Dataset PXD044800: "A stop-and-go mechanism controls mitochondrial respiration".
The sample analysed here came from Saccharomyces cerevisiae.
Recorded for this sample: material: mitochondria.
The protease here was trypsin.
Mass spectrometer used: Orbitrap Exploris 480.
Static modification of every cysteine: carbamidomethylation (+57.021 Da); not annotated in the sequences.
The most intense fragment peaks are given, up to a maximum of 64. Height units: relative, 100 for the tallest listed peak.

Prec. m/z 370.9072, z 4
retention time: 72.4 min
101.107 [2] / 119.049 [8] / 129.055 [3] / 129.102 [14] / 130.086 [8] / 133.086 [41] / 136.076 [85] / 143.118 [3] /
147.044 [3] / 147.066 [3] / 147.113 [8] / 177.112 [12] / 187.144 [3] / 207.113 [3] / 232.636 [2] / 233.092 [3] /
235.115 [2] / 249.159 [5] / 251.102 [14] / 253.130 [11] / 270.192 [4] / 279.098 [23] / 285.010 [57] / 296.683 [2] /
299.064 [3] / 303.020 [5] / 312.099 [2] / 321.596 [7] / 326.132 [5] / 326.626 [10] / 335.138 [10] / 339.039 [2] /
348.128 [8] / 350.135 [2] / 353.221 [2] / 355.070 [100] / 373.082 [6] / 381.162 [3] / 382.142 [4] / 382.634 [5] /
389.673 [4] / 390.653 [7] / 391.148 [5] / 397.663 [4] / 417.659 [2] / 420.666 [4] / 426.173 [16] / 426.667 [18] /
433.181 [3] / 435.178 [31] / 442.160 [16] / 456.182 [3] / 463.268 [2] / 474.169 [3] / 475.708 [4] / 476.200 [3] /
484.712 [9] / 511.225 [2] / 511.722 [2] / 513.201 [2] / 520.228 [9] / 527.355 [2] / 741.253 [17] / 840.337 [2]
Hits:
1. YDYAVAEQCPVK with a calcium ion in place of two protons (+37.947 Da) (unlocalised) (prob. 0.40)
Assigned peaks:
101.107 Imm-K
129.102 y1-H2O+
130.086 y1-NH3+
136.076 Imm-Y
147.113 y1+
251.102 a2+
279.098 b2+
350.135 internal DYA
390.653 y6-H2O++
391.148 y6-NH3++
426.173 y7-H2O++
426.667 y7-NH3++
435.178 y7++
442.160 b3+
475.708 y8-H2O++
476.200 y8-NH3++
484.712 y8++
511.225 y9-H2O++
511.722 y9-NH3++
513.201 b4+
520.228 y9++